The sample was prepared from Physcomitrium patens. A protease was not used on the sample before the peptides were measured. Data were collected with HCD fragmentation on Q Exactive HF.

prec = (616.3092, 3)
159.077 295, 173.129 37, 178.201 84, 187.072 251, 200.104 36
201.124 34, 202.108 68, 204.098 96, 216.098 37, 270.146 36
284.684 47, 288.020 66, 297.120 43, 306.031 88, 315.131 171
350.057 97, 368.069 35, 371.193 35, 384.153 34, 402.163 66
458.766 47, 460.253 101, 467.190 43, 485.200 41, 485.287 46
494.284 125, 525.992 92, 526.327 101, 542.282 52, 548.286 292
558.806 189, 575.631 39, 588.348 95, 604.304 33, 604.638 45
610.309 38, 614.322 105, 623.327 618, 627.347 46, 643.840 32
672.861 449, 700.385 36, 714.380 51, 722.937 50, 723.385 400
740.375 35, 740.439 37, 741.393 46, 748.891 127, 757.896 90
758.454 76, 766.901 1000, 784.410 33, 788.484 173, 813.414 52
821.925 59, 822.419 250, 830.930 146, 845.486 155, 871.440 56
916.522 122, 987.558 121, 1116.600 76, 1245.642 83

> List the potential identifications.
DAQSTVEEAASGIKGRID
P(correct): 99%

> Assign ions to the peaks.
766.901 (y15^2), 623.327 (y12^2), 672.861 (y13^2), 723.385 (y14^2), 159.077 (a2), 187.072 (b2), 822.419 (y16-NH3^2), 558.806 (y11^2), 315.131 (b3), 845.486 (y8), 830.930 (y16^2), 494.284 (y10^2), 916.522 (y9), 987.558 (y10), 614.322 (y12-H2O^2), 460.253 (y4), 588.348 (y5), 757.896 (y15-H2O^2), 1245.642 (y12), 1116.600 (y11), 758.454 (y7), 402.163 (b4), 821.925 (y16-H2O^2), 714.380 (y14-H2O^2), 458.766 (y9^2), 297.120 (b3-H2O), 485.200 (b5-H2O), 610.309 (prec-H2O^3), 216.098 (int(QS)), 173.129 (int(TV-CO)), 740.439 (y7-H2O), 200.104 (int(AQ)), 384.153 (b4-H2O), 201.124 (int(TV))

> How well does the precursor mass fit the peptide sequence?
The theoretical m/z is 616.3096, which gives an error of -0.6 ppm.

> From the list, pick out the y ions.
y4, y5, y7, y8, y9, y10, y11, y12, y13, y14, y15 and y16.